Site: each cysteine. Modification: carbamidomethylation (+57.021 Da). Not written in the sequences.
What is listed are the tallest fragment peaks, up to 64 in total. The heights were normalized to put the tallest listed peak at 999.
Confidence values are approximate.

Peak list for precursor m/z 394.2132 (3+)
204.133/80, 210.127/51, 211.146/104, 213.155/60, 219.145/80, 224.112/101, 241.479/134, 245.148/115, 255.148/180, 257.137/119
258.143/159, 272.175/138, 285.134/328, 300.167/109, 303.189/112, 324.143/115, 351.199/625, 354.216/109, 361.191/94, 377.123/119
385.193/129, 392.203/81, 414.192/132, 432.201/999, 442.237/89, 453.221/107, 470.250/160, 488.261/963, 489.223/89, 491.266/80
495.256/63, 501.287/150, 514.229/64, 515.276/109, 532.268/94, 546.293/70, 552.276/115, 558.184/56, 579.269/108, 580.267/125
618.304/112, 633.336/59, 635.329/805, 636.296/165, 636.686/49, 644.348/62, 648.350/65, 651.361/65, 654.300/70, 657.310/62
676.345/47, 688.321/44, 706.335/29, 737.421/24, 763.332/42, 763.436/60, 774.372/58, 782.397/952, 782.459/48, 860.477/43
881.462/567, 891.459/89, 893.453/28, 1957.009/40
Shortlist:
1) WLVFFHFGK: 99%
Chemical formula: C63H81N13O10; Monoisotopic mass: 1179.6229 Da; Mass error: -4.4 ppm; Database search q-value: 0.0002; Protein: DnaJ homolog subfamily C member 10 (Dnajc10, Q9DC23); Taxon: Mus musculus; Order taken from the database: W1-L2, G8-K9
Peak identities:
y2	204.133
y3	351.199
y4	488.261
y5	635.329
y6	782.397
y7	881.462
b2	300.167
y4-H2O	470.250
y5-NH3	618.304
a2	272.175
int(FH-CO)	257.137
int(FH)	285.134
int(FFH)	432.201
int(FHFG)	489.223
int(FFHF)	579.269

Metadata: Organism(s): Mus musculus. Conditions of this sample: treatment: proximity-dependent biotinylation of Lima1 interactors; extract: anti-biotin antibody enrichment of biotinylated peptides. Proteins were subjected to digestion with trypsin. MS used: timsTOF Pro. Charge deconvolution was applied to those fragments whose charge was readable.